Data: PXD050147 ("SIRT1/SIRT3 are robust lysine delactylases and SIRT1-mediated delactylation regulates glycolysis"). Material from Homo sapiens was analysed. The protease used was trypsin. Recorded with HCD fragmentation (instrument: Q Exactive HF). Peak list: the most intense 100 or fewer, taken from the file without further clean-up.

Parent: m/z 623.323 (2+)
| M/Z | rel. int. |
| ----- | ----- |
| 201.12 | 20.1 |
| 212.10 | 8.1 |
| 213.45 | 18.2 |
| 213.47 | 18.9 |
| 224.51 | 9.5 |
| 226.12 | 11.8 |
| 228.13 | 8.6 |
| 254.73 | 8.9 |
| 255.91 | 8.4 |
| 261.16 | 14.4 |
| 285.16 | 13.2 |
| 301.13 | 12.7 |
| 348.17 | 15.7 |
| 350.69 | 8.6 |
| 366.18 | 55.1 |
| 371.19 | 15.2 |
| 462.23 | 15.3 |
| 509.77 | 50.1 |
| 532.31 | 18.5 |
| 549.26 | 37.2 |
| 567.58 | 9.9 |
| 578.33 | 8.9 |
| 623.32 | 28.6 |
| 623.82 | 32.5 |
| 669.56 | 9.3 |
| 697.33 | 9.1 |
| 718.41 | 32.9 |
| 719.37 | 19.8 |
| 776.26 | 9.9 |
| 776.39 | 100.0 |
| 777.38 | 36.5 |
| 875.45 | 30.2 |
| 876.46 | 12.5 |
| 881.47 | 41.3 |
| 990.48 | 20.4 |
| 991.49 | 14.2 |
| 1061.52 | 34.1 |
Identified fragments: 462.23: y(4), 549.26: y(5), 719.37: y(6), 776.39: y(7), 875.45: y(8), 990.48: y(9), 1061.52: y(10), 371.19: b(4), 623.32: prec^2, 623.82: prec^2 iso1, 876.46: y(8) iso1, 991.49: y(9) iso1
Ranked matches:
- LAADVGK(ac)SGTER, 99%
Matched intensity: 44%
Bonds covered: 7 of 11
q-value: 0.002
Protein match: ADP/ATP translocase 3 (SLC25A6, P12236)
Precursor neutral mass: 1244.631 Da
Order not fixed by the main ion series: L1-A2, G9-R12